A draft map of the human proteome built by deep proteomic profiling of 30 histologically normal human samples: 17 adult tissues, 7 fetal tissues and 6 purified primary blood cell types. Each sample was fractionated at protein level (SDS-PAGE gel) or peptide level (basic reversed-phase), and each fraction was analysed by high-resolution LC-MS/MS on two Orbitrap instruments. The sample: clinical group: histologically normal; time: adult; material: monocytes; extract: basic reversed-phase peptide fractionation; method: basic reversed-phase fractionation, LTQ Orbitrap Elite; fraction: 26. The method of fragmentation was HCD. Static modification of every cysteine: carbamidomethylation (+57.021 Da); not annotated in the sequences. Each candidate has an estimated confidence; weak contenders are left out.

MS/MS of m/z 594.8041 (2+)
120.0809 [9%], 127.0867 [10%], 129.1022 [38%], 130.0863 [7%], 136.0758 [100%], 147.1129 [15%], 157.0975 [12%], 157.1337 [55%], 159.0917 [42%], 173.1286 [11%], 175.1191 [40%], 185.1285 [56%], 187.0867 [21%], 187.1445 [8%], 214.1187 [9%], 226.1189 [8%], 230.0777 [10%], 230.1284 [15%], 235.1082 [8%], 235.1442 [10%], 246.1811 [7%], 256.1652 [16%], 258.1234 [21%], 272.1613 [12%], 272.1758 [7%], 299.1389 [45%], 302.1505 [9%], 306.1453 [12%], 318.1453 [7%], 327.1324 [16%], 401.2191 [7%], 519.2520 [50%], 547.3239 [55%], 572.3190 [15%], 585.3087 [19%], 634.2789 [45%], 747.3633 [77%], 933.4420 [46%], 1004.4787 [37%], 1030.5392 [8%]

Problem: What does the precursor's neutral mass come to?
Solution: 1187.594 Da = 2 × (m/z − 1.00728).

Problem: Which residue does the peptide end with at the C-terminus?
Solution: R (arginine).

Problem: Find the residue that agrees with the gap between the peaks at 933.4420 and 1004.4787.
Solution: The gap amounts to 71.0367; the matching residue is alanine (A) at residue mass 71.0371.

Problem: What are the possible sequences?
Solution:
1) ALAWLDTQDR [0.99]

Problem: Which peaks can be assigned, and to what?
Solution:
157.1337  a2
159.0917  W immonium
175.1191  y1
185.1285  b2
230.1284  int. AW-CO
256.1652  b3
258.1234  int. AW
519.2520  y4
634.2789  y5
747.3633  y6
933.4420  y7
1004.4787  y8

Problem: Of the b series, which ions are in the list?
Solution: b2 and b3.

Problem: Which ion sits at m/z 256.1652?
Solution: m/z 256.1652 is b3: the first 3 residues (ALA), charge 1+.

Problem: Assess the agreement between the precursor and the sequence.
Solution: Referenced to the computed m/z of 594.8040, the error is +0.1 ppm.

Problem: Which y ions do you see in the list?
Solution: y1, y4, y5, y6, y7 and y8.